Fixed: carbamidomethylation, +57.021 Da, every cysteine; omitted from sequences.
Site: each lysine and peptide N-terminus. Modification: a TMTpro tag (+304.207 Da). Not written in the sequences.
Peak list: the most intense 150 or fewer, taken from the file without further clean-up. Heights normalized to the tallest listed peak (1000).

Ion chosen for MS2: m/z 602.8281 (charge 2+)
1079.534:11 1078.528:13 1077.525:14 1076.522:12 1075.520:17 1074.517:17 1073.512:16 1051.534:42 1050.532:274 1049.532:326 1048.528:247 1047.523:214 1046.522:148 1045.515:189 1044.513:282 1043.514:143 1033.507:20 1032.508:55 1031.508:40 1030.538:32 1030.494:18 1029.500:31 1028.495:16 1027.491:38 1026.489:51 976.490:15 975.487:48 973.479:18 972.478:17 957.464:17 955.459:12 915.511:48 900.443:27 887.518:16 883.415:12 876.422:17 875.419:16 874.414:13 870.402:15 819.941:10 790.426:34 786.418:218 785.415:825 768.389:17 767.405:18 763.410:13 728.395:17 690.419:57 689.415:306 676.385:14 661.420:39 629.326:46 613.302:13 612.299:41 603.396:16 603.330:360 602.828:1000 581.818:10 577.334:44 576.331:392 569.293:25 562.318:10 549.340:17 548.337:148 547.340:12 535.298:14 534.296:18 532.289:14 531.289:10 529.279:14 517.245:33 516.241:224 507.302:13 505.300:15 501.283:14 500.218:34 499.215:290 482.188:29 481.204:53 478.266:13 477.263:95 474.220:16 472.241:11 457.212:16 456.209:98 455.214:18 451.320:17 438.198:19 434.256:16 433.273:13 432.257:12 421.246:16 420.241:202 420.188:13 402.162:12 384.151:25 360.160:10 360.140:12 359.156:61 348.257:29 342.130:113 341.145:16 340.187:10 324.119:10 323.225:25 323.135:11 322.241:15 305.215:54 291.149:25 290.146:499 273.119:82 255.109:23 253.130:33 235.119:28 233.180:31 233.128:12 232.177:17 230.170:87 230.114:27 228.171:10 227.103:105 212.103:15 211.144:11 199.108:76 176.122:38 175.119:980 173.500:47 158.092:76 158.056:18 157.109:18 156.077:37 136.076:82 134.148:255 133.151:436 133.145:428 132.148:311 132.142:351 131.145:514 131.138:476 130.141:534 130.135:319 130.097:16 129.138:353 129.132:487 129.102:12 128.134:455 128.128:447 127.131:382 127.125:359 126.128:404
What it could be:
- DGVLPEDR (confident)
PTMs: only the fixed ones
Elemental formula: C45[13C]7H86N12[15N]2O18
Calculated monoisotopic mass: 1203.6420 Da
Precursor mass error: -0.3 ppm
Matched intensity: 78%
Backbone bonds with an ion: 6 of 7
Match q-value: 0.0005
Precursor neutral mass: 1203.642 Da
Peak labels: prec++ 602.828, y1 175.119, y7 785.415, tag reporter 130.141, tag reporter 131.145, y2 290.146, tag reporter 129.132, tag reporter 131.138, tag reporter 128.134, tag reporter 128.128, tag reporter 133.151, tag reporter 133.145, tag reporter 126.128, b3 576.331, tag reporter 127.131, prec++ isotope 603.330, tag reporter 127.125, tag reporter 129.138, tag reporter 132.142, tag reporter 130.135, tag reporter 132.148, b4 689.415, y4-NH3 499.215, tag reporter 134.148, y4 516.241, y7 isotope 786.418, b1 420.241, a3 548.337, internal-PED 342.130, internal-PE 227.103, b2 477.263, y2-NH3 273.119, internal-PE-CO 199.108, y1-NH3 158.092, b4 isotope 690.419, cleaved tag 305.215, b6 915.511, y5 629.326, b3 isotope 577.334, y5-NH3 612.299, a4 661.420, y1 isotope 176.122, y4-NH3 isotope 500.218, y4 isotope 517.245, b7 1030.538, y2 isotope 291.149, internal-LPED 455.214, y1-H2O 157.109, y7-H2O 767.405, a3 isotope 549.340, y6 728.395, y7-NH3 768.389, a6 887.518, b1 isotope 421.246, y5-NH3 isotope 613.302, b2 isotope 478.266, y3-NH3 402.162, internal-LP 211.144, internal-LPE 340.187, internal-PED-H2O 324.119

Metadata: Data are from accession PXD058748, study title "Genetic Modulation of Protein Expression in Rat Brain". Taxon: Rattus norvegicus. Recorded for this sample: material: whole brain. The enzyme used for digestion was trypsin. Spectra from Orbitrap Fusion, fragmentation method HCD.